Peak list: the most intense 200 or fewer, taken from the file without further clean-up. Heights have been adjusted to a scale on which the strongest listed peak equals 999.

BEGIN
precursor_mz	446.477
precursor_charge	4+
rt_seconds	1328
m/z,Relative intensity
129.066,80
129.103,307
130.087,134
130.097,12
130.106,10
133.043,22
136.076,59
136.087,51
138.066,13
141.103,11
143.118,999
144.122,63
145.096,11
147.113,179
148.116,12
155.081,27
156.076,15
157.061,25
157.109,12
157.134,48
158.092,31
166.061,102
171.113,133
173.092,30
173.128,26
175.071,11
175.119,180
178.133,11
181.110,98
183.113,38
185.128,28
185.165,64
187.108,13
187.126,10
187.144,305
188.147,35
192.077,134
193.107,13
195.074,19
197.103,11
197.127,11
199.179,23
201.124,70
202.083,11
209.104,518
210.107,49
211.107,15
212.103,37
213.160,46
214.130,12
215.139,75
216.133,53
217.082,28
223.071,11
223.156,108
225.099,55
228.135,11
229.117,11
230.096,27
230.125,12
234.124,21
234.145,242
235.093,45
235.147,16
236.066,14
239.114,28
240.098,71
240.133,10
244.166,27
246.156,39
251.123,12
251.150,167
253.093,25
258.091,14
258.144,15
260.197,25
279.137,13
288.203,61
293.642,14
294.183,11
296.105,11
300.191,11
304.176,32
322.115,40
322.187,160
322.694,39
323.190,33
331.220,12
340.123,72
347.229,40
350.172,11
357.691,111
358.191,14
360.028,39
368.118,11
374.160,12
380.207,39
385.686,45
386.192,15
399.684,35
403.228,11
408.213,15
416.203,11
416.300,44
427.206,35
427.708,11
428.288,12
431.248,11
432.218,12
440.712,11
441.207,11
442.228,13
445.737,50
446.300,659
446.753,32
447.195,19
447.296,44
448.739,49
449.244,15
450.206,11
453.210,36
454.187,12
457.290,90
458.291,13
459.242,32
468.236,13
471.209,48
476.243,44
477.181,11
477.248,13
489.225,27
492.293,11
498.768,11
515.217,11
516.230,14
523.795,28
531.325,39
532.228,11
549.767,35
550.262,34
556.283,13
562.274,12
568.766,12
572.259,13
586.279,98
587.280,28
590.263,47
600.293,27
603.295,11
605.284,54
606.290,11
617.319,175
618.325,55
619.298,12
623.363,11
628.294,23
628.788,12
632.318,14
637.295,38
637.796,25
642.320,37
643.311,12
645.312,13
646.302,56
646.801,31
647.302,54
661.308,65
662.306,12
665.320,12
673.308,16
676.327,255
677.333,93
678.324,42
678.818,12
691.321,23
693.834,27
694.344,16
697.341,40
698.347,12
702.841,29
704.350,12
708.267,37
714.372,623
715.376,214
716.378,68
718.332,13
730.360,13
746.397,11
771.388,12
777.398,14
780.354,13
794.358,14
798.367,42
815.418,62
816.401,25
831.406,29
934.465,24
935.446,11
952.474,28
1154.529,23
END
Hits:
1. GIAHLHSDHTPC[Carbamidomethyl]GRPK (confident, 99%)
PTMs: carbamidomethylation on C12
Formula: C75H119N27O22S
Explained intensity: 39%
Protein match: TGF-beta receptor type-2 (TGFBR2, P37173)
Peaks accounted for: 129.103 y1-H2O, 130.087 y1-NH3, 130.106 y1-H2O iso1, 133.043 C(cam) immonium, 143.118 a2, 144.122 a2 iso1, 147.113 y1, 148.116 y1 iso1, 171.113 b2, 244.166 y2, 322.115 int(HSD-H2O), 322.187 int(IAH), 323.190 int(IAH) iso1, 340.123 int(HSD), 357.691 y6++, 358.191 y6++ iso1, 374.160 int(C[Carbamidomethyl]GR), 386.192 y13++++, 408.213 y7++, 416.203 b8++, 432.218 y15++++, 453.210 int(LHSD), 457.290 y4, 458.291 y4 iso1, 468.236 y8-NH3++, 477.181 int(HSDH), 492.293 b5, 568.766 y10-H2O++, 600.293 y5-NH3, 617.319 y5, 618.325 y5 iso1, 637.295 y11-H2O++, 637.796 y11-H2O++ iso1, 646.302 y11++, 646.801 y11++ iso1, 693.834 y12-H2O++, 697.341 y6-NH3, 698.347 y6-NH3 iso1, 702.841 y12++, 714.372 y6, 715.376 y6 iso1, 716.378 y6 iso2, 798.367 y14-NH3++, 815.418 y7, 831.406 b8, 934.465 y8-H2O, 935.446 y8-NH3, 952.474 y8, 1154.529 y10

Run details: This one is from Homo sapiens. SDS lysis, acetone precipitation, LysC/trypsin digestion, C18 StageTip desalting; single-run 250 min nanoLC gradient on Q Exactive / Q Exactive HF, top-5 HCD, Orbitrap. Conditions of this sample: material: cell line; strain: OVCAR5. Digest: trypsin. Acquired with HCD fragmentation.